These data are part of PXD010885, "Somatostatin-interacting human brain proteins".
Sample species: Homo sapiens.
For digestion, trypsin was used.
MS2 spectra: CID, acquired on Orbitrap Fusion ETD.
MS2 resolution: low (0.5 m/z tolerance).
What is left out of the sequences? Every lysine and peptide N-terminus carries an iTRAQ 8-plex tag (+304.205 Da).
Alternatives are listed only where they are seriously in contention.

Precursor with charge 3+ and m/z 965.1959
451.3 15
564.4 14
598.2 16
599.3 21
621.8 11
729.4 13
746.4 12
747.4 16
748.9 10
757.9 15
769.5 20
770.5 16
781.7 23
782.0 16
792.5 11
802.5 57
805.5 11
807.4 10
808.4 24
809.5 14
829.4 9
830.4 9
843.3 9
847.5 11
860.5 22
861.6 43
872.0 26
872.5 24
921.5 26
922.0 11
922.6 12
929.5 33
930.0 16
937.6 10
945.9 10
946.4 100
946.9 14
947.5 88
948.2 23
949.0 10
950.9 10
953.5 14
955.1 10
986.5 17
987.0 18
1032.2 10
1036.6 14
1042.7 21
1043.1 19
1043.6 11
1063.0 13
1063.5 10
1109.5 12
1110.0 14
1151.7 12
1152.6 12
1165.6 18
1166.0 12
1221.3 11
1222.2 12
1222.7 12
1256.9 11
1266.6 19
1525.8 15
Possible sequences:
#1 IITHPNFN(deam)GNTLDN(deam)DIMLIK [leaning, 80%]
#2 IITHPN(deam)FNGNTLDN(deam)DIMLIK [doubtful, 15%]
#3 IITHPNFNGN(deam)TLDN(deam)DIMLIK [doubtful, 5%]
Protein: Trypsin (P00761)
Fragment matches for the leading candidate: 929.5 = b14++; 921.5 = y5+; 872.0 = b13++; 808.4 = y4+; 769.5 = b4+; 1266.6 = y8+; 1165.6 = b18++; 987.0 = b15++; 757.9 = b11++; 451.3 = y1+; 564.4 = y2+; 809.5 = y4+ 13C; 1036.6 = y6+; 1063.0 = y16++; 1151.7 = y7+; 1222.2 = b19++; 1109.5 = b7-H2O+ or b17++; 621.8 = b8++